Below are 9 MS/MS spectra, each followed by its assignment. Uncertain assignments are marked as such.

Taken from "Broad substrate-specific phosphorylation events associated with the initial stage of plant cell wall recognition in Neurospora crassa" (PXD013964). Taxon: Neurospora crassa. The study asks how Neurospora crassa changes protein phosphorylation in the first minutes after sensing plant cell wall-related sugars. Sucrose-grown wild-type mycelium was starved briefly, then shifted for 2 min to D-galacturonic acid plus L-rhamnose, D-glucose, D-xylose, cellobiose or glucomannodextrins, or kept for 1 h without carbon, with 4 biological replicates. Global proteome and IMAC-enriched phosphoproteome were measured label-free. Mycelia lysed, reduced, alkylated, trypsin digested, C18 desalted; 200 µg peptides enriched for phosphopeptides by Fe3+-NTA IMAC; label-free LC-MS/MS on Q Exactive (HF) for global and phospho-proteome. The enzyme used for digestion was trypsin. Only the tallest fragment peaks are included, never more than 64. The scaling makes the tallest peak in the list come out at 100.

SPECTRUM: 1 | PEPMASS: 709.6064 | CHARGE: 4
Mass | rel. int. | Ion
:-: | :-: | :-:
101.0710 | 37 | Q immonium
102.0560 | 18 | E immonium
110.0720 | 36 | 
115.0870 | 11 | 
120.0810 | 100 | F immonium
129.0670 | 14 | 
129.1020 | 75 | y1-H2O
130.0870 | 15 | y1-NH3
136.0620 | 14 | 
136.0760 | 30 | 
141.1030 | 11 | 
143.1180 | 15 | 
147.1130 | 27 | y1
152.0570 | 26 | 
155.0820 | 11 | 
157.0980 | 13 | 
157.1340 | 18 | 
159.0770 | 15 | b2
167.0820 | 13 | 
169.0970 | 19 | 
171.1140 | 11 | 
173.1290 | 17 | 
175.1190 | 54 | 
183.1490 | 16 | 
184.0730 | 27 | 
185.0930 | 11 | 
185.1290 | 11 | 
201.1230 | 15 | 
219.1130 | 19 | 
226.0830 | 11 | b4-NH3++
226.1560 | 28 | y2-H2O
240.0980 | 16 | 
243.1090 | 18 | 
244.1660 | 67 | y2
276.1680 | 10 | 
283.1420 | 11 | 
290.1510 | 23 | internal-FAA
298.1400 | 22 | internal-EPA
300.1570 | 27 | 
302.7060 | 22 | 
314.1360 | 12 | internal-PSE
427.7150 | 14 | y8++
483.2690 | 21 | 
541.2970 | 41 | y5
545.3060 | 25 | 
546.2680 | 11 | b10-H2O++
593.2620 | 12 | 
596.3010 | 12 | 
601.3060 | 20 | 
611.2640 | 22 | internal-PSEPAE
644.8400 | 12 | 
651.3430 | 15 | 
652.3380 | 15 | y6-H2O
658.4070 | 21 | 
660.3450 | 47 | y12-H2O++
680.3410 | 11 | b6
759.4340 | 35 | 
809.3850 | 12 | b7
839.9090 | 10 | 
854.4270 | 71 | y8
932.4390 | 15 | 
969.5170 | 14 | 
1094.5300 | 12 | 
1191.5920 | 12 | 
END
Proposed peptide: SAT[+79.9663]KVLEQATVFAALNQQPSEPAEPK via the M+1 peak
ID confidence: 65%
Other possibilities: S[+79.9663]ATKVLEQATVFAALNQQPSEPAEPK via the M+1 peak (20%)

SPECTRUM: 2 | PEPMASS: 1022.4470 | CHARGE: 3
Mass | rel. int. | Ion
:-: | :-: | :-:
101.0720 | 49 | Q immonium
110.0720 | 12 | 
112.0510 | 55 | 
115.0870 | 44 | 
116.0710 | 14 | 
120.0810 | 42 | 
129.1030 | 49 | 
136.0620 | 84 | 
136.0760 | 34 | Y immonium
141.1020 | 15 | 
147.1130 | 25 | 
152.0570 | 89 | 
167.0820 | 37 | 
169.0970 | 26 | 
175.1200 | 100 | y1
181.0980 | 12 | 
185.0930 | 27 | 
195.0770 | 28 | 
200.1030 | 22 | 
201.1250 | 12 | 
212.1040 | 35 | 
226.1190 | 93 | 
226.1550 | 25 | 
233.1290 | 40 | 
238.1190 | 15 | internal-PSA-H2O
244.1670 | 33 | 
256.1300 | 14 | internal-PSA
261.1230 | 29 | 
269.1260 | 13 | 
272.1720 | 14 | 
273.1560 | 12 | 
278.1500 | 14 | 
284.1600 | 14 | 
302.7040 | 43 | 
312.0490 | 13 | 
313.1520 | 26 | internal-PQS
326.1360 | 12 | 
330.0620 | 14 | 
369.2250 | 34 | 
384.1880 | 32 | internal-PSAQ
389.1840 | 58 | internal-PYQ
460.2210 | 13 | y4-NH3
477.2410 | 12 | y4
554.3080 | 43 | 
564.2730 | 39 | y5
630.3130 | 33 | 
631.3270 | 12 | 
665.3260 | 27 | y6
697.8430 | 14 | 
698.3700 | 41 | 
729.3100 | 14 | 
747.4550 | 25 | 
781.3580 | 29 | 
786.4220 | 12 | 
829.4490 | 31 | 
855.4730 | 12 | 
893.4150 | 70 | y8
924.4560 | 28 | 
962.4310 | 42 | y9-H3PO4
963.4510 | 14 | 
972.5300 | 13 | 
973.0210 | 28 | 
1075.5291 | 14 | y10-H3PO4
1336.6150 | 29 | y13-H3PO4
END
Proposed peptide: YDPYQAGLNPSAQPQSSSIS[+79.9663]PMTSSQSR via the M+1 peak
ID confidence: 90%

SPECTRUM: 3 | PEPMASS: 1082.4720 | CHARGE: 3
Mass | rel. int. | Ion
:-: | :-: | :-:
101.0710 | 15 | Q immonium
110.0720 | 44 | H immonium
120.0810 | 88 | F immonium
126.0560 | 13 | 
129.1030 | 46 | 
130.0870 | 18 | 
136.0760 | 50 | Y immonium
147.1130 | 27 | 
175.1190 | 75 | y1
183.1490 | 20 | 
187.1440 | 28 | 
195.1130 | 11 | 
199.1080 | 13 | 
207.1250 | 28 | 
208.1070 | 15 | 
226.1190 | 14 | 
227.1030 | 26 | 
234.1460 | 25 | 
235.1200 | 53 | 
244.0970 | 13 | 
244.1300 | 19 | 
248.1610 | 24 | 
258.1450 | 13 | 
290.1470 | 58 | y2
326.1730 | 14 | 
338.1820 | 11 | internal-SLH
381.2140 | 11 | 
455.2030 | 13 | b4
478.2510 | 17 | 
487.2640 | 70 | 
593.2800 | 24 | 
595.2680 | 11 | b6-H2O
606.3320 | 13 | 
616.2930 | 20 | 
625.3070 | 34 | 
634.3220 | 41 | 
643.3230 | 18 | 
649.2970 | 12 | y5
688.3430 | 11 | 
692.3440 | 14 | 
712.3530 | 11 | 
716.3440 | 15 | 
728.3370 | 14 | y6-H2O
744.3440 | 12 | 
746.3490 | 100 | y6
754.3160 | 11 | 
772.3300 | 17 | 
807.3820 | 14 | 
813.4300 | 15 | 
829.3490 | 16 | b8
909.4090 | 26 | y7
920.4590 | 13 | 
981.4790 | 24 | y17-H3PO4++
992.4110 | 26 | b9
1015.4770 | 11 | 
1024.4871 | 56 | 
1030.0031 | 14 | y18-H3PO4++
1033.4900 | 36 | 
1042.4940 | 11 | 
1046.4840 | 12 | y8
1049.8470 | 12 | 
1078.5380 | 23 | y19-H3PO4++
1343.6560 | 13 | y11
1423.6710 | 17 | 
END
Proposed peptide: GYPHSASEYPPPPQVQS[+79.9663]PSLHYPPFDDR
ID confidence: 85%
Other possibilities: GYPHSASEYPPPPQVQSPS[+79.9663]LHYPPFDDR (5%)

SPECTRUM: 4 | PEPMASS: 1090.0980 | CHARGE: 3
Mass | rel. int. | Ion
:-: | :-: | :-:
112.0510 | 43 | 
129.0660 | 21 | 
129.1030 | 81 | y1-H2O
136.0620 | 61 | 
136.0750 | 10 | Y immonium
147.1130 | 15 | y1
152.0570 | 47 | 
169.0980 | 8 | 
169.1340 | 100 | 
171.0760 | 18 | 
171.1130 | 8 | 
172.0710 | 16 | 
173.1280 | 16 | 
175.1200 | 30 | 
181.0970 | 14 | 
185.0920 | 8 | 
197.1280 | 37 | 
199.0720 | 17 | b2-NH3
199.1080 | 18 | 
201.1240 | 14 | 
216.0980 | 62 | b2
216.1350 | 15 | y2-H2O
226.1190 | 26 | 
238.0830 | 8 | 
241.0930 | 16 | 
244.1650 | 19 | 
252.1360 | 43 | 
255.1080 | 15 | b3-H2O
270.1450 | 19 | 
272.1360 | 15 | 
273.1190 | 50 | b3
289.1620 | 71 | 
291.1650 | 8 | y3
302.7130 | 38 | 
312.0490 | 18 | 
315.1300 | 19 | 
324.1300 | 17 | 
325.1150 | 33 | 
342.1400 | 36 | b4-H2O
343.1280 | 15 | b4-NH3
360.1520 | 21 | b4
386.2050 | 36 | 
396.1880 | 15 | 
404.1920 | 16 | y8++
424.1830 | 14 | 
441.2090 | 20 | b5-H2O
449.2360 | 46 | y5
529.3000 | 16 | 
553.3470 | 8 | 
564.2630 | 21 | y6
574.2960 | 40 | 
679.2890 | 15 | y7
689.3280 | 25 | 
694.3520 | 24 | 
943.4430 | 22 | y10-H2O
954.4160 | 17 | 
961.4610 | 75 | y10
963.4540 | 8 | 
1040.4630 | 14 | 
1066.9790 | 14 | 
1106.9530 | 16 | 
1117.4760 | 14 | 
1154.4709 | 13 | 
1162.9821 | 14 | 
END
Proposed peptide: TNGSVSSLNGMDYSGS[+79.9663]EDES[+79.9663]KPGKDDGTGSK via the M+2 peak
ID confidence: 10%
Other possibilities: TNGSVSSLNGMDYS[+79.9663]GSEDES[+79.9663]KPGKDDGTGSK via the M+2 peak (10%); TNGSVSS[+79.9663]LNGMDYSGSEDES[+79.9663]KPGKDDGTGSK via the M+2 peak (10%); TNGSVSS[+79.9663]LNGMDYSGS[+79.9663]EDESKPGKDDGTGSK via the M+2 peak (5%)

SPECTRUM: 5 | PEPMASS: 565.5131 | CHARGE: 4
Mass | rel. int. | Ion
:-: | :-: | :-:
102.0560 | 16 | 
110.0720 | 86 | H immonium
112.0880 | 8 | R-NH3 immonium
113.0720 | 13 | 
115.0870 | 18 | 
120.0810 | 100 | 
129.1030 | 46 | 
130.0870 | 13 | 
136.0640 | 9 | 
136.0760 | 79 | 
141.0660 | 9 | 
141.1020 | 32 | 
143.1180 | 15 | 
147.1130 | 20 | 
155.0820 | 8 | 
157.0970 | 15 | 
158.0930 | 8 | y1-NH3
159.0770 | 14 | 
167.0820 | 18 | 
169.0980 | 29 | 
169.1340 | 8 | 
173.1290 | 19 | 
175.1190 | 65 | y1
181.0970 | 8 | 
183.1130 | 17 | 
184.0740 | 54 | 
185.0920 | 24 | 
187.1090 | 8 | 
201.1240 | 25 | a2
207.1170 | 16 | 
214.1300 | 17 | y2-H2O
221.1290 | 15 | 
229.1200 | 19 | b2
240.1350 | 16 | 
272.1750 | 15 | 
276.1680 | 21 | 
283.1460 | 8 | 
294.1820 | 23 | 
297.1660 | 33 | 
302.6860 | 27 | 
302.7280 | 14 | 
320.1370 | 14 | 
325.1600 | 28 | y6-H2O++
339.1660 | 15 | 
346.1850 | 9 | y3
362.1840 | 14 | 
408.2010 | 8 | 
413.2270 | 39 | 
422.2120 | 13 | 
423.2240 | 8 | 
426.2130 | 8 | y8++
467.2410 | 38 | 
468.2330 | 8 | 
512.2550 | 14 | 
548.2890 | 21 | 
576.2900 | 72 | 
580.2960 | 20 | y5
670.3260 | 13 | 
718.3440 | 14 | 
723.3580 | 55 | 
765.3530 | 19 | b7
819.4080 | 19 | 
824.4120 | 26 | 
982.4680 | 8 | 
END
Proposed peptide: LDLDGHNLPPS[+79.9663]PAPSSPHNGR via the M+1 peak
ID confidence: 35%

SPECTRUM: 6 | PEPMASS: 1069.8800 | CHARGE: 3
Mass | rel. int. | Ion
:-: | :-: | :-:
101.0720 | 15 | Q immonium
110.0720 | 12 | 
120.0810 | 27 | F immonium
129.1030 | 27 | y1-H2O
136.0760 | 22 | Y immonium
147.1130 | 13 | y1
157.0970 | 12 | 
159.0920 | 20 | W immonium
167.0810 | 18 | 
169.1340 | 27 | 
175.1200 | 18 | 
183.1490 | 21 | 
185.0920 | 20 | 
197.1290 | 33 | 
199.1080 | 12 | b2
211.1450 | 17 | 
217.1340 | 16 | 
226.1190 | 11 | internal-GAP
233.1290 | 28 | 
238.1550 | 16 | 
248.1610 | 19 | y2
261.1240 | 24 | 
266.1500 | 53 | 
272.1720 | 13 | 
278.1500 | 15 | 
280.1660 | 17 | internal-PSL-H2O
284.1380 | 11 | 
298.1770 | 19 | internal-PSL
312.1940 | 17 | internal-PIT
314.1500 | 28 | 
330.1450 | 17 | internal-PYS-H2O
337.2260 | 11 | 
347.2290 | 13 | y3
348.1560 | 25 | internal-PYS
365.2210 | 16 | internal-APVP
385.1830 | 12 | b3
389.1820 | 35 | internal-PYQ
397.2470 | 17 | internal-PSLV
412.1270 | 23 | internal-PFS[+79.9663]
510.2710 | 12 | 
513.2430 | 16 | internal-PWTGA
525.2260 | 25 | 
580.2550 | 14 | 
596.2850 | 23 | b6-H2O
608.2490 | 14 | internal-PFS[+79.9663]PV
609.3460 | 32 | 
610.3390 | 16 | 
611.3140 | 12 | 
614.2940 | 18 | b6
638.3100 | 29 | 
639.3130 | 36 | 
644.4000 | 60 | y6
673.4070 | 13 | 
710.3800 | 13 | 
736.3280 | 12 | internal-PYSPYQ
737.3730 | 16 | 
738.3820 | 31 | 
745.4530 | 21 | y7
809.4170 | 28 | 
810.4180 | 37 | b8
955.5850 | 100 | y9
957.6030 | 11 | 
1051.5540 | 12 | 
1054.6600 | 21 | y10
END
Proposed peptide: TPWTGAPVPYSPYQPFS[+79.9663]PVVPITPSLVTK via the M+1 peak
ID confidence: 65%
Other possibilities: TPWTGAPVPYS[+79.9663]PYQPFSPVVPITPSLVTK via the M+1 peak (20%)

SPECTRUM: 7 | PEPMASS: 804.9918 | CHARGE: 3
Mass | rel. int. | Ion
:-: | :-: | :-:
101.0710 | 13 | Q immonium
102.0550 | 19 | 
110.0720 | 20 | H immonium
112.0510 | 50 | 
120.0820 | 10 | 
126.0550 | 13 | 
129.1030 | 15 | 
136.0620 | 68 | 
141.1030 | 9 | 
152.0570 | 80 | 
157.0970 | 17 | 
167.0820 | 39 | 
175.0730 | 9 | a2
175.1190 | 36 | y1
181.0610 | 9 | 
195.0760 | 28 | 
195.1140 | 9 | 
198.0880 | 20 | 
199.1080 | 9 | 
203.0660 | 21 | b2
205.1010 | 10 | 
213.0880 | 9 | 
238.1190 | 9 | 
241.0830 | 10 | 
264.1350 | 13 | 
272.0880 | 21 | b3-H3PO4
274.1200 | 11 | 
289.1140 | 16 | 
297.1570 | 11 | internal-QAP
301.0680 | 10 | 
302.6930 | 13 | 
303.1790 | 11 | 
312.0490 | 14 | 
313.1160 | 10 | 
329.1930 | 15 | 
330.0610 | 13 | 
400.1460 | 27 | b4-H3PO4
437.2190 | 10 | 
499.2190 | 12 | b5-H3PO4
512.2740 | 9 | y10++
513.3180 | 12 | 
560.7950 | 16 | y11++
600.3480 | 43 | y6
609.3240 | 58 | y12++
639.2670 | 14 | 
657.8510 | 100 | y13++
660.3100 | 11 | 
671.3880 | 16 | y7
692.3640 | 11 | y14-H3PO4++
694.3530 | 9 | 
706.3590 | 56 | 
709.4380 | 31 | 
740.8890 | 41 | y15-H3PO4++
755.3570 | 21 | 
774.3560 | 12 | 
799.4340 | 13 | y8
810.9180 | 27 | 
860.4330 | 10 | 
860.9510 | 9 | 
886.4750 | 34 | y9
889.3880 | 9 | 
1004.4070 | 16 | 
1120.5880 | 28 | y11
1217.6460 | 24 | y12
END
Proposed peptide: SDS[+79.9663]QVS[+79.9663]APS[+79.9663]PPPHSQAPGGLTR
ID confidence: 85%
Other possibilities: S[+79.9663]DSQVS[+79.9663]APS[+79.9663]PPPHSQAPGGLTR (10%)

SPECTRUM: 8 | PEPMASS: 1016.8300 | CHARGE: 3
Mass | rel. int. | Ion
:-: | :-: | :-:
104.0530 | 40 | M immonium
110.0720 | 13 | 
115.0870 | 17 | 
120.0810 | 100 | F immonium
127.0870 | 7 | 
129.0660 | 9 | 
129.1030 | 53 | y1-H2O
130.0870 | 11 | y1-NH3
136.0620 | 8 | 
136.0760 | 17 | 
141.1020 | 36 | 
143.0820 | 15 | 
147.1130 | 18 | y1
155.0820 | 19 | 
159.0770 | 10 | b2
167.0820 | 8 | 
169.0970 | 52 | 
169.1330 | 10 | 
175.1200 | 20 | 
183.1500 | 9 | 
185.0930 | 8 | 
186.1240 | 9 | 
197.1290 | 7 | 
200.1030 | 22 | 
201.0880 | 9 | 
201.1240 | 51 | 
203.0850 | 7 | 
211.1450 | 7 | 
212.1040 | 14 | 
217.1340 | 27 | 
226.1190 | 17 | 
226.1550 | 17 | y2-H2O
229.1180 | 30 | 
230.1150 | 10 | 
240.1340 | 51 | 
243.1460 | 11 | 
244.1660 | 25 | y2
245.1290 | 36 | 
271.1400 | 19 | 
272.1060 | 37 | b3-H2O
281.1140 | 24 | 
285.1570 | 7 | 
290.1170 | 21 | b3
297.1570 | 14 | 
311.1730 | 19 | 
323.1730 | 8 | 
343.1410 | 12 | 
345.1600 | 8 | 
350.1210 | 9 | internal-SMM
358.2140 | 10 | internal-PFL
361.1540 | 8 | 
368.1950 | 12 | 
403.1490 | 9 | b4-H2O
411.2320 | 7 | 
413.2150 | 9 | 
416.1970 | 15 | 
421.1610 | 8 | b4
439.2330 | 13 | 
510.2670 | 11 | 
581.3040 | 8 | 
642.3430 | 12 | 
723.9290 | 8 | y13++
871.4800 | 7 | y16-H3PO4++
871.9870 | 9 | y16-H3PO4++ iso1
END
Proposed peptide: ASMMAPFLSSPSS[+79.9663]PEPAPVRPLTENKPK via the M+2 peak
ID confidence: 50%
Other possibilities: ASMMAPFLSS[+79.9663]PSSPEPAPVRPLTENKPK via the M+2 peak (10%); ASMMAPFLSSPSSPEPAPVRPLT[+79.9663]ENKPK via the M+2 peak (5%); ASMMAPFLSSPS[+79.9663]SPEPAPVRPLTENKPK via the M+2 peak (5%)

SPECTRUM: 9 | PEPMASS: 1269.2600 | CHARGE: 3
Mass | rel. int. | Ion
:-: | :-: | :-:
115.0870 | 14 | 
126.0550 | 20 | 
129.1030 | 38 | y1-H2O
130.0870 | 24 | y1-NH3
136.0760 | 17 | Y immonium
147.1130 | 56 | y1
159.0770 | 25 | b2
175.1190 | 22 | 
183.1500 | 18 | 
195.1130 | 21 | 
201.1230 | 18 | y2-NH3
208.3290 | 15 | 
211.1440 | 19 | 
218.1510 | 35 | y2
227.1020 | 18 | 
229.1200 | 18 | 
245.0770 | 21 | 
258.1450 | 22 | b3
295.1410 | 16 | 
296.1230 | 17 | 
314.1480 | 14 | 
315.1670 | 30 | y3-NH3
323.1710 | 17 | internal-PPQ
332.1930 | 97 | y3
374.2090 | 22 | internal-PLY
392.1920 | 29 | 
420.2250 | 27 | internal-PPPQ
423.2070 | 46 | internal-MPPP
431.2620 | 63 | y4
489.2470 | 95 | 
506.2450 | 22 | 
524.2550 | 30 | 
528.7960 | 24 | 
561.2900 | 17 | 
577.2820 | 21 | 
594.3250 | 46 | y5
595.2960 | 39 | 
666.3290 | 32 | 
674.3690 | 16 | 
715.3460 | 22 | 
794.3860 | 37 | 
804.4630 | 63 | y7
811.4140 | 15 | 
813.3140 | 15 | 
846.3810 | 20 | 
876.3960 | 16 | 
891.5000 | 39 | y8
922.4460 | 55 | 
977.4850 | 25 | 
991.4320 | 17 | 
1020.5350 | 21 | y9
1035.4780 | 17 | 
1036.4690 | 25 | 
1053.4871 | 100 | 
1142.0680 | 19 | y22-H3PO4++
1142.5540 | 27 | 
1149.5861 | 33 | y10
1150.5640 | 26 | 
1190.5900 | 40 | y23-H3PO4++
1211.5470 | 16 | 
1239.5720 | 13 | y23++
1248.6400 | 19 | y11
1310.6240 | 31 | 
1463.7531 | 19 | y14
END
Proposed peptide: SAVPPPM[+15.9949]TAAQQMPPPQS[+79.9663]PEMASGAVEESPLYVNAK via the M+2 peak
ID confidence: 40%
Other possibilities: SAVPPPMTAAQQM[+15.9949]PPPQS[+79.9663]PEMASGAVEESPLYVNAK via the M+2 peak (35%); SAVPPPMTAAQQMPPPQS[+79.9663]PEM[+15.9949]ASGAVEESPLYVNAK via the M+2 peak (10%)